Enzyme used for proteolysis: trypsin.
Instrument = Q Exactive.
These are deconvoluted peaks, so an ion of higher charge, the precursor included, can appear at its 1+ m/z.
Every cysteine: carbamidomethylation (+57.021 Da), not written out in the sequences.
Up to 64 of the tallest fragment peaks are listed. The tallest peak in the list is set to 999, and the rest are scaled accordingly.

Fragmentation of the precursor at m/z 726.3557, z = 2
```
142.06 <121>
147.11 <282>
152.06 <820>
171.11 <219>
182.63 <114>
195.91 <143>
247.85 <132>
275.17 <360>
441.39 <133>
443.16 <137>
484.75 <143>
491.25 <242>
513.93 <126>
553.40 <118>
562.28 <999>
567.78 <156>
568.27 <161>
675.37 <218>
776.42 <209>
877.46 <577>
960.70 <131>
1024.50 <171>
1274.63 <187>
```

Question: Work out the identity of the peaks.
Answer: 147.11 is y1, 275.17 is y2, 491.25 is y4, 562.28 is y5, 675.37 is y6, 776.42 is y7, 877.46 is y8, 1024.50 is y9, 171.11 is b2, 567.78 is y10-H2O(2+), 568.27 is y10-NH3(2+), 1274.63 is y12-CH4SO

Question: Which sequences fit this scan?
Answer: IGEQM(ox)TTIATDQK [99%]

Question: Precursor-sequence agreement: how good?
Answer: The deviation from the calculated m/z of 726.3560 is -0.4 ppm.

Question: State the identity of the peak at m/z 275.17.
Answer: The peak at m/z 275.17 is y2: the last 2 residues (QK), charge 1+.

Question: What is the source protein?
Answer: Proteasome subunit beta type-3 (pbs-3, Q23237), residues 28 to 40.

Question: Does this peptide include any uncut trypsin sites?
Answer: None present.